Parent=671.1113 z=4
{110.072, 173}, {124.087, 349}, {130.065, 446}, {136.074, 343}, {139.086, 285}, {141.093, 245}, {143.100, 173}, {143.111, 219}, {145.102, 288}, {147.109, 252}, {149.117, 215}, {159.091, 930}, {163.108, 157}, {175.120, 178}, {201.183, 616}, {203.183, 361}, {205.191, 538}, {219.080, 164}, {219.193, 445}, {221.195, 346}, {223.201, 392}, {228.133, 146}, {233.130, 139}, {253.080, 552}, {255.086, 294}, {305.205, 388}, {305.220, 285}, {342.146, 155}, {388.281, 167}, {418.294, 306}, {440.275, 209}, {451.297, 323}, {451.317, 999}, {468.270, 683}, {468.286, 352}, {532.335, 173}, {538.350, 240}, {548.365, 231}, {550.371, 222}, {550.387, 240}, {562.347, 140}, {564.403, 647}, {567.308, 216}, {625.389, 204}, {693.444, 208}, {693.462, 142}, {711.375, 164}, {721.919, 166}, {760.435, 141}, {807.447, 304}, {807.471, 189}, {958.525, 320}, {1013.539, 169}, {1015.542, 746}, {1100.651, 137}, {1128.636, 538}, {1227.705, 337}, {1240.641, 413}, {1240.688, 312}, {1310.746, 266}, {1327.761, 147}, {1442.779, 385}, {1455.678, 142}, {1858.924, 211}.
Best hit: (itraq8)-LEHTNNLNIAGLSLDFSSK(itraq8), highly likely, 90%
PTMs: an iTRAQ 8-plex tag on the N-terminus and an iTRAQ 8-plex tag on K19
Error: -18.1 ppm
Matched intensity: 16%
From protein: Vitellogenin domain-containing protein (APOB, A0ABI7X5H2)
Stretches of unproven order: E2-N6, L7-N8, I9-F16
What each peak is: [(451.317, "y1"), (538.350, "y2"), (625.389, "y3"), (418.294, "b1"), (1013.539, "b6"), (1240.641, "b8"), (1240.688, "y9-NH3"), (1310.746, "y10-H2O"), (110.072, "imm. H")]

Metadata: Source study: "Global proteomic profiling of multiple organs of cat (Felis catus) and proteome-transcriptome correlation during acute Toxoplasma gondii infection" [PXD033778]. The sample was taken from Felis catus. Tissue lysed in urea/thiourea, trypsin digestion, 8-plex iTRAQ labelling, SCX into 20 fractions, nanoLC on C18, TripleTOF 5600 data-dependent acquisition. Recorded for this sample: time: 7 days post-infection. The proteins underwent trypsin digestion. Instrument for these spectra: TripleTOF 5600.